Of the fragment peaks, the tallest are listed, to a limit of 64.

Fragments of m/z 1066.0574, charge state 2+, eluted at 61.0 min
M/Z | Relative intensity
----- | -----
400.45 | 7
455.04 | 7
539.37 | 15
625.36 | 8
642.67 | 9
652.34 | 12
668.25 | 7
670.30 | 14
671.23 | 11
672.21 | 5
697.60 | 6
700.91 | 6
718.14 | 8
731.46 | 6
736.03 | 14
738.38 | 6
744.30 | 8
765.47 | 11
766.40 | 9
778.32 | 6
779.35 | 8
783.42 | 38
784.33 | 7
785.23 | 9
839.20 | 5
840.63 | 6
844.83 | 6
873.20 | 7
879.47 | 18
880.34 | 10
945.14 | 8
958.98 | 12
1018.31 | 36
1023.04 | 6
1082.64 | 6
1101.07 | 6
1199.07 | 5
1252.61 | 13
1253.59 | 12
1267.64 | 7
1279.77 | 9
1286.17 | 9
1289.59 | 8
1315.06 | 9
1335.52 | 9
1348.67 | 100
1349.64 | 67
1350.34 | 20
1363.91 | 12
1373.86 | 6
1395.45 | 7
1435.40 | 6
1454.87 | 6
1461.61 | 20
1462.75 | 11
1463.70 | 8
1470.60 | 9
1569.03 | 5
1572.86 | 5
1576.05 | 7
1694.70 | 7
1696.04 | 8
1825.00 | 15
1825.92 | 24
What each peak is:
- 879.47: y9
- 1348.67: y13
- 1461.61: y14
- 731.46: y14^2
- 670.30: b7
- 783.42: b8
- 1252.61: b12
- 1825.00: b18
- 539.37: b6-H2O
- 652.34: b7-H2O
- 765.47: b8-H2O
- 784.33: b8 M+1
- 880.34: y9 M+1
- 1253.59: b12 M+1
- 1462.75: y14 M+1
Shortlist:
1) SGLGELILPENEPGSSIMPGK[Label:13C(6)] [good]
Modifications: a heavy SILAC label on K21 | Molecular formula: C86[13C]6H153N23O32S | Calculated monoisotopic mass: 2130.0974 Da | Share of listed intensity explained: 38% | Backbone bonds with an ion: 4 of 20 | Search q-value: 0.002 | Protein match: Fumarate hydratase, mitochondrial (Fh, P97807) | Neutral mass: 2130.100 Da | Order not shown by the fragments: S1-I7, P9-E12, P13-M18, P19-K21

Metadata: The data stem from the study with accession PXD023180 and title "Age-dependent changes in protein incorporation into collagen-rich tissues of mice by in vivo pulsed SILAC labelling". Sample species: Mus musculus. Bone/cartilage: DTT/IAA, 4 M GuHCl, trypsin; plasma and cryomilled skin: urea/SDS extraction, methanol/chloroform precipitation, trypsin; C18 SPE. Nano-LC (50 cm EASY-Spray, 60 min gradient) on Orbitrap Fusion Lumos or Q Exactive HF. The digestion used trypsin. Frag. method: CID. Fragments were measured at unit resolution, so match them within 0.5 m/z.